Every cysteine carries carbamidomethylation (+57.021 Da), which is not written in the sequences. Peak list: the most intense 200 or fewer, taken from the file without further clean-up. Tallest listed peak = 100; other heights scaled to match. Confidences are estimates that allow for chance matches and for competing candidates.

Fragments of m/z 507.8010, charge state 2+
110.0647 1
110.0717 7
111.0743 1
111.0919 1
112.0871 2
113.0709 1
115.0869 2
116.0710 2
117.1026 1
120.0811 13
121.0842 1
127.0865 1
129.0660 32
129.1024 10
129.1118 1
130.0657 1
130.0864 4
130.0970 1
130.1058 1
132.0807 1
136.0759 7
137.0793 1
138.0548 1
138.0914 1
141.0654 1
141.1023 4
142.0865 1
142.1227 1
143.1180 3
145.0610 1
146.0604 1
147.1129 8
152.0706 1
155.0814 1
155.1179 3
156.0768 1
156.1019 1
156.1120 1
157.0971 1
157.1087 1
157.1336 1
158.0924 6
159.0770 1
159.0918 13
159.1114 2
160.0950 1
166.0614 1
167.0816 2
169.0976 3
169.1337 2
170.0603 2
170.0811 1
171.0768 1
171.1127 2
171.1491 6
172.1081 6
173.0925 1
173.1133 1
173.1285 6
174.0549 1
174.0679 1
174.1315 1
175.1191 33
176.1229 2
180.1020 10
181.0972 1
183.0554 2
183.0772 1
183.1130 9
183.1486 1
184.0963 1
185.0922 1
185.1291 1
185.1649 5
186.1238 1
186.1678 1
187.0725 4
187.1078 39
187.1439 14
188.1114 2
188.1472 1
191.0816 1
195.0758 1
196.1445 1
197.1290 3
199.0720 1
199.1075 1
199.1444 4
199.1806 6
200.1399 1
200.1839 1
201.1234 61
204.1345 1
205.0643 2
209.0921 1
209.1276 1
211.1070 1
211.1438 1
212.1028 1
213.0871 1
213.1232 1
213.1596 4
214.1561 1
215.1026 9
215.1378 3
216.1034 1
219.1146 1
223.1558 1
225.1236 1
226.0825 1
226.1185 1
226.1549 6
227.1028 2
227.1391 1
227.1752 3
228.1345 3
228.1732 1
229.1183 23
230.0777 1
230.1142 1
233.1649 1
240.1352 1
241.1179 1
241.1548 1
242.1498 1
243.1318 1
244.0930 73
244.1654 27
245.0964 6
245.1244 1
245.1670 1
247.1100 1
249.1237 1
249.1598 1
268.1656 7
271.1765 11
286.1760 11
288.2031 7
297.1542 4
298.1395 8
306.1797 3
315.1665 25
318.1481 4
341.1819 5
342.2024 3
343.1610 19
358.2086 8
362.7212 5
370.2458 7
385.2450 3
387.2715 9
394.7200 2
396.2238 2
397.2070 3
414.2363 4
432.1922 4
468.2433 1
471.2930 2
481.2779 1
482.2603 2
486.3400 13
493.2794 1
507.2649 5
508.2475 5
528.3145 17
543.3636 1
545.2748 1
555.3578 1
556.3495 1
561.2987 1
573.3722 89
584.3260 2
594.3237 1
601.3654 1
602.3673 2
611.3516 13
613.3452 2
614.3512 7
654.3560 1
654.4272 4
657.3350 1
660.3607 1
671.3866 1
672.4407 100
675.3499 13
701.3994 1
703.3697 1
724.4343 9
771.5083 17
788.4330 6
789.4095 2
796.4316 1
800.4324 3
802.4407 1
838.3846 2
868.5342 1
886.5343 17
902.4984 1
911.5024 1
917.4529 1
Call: GADVVSVVLR - 99%
Modified residues: none
Elemental formula: C44H79N13O14
Mass error: +0.5 ppm
Bond coverage: 8 of 9
Order not shown by the fragments: G1-A2
Annotation: 112.0871 (immonium R-NH3), 129.0660 (b2), 129.1118 (immonium R), 157.1087 (y1-H2O), 158.0924 (y1-NH3), 159.0770 (AD-CO internal), 159.1114 (VS-CO internal), 169.0976 (VS-H2O internal), 171.1491 (VV-CO internal), 175.1191 (y1), 176.1229 (y1 isotope), 185.1649 (VL-CO internal), 186.1678 (VL-CO internal isotope), 187.0725 (AD internal), 187.1078 (VS internal), 188.1114 (VS internal isotope), 199.1444 (VV internal), 213.1596 (VL internal), 215.1026 (DV internal), 216.1034 (DV internal isotope), 226.0825 (b3-H2O), 244.0930 (b3), 245.0964 (b3 isotope), 268.1656 (VVS-H2O internal), 271.1765 (y2-NH3), 286.1760 (VVS internal), 288.2031 (y2), 315.1665 (a4), 343.1610 (b4), 370.2458 (y3-NH3), 385.2450 (VVSV internal), 387.2715 (y3), 486.3400 (y4), 555.3578 (y5-H2O), 556.3495 (y5-NH3), 573.3722 (y5), 654.4272 (y6-H2O), 672.4407 (y6), 771.5083 (y7), 886.5343 (y8)

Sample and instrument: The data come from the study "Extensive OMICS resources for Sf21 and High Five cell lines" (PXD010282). Organisms in this study: Spodoptera frugiperda and Trichoplusia ni. Sample conditions: strain: Sf21; material: cells; extract: tryptic peptides, high pH reversed-phase prefractionated; method: MaxQuant Andromeda peak list, HCD FTMS. Enzyme used for proteolysis: trypsin. Peaks come from MaxQuant's processed lists, in which most multiply charged fragments are given as 1+.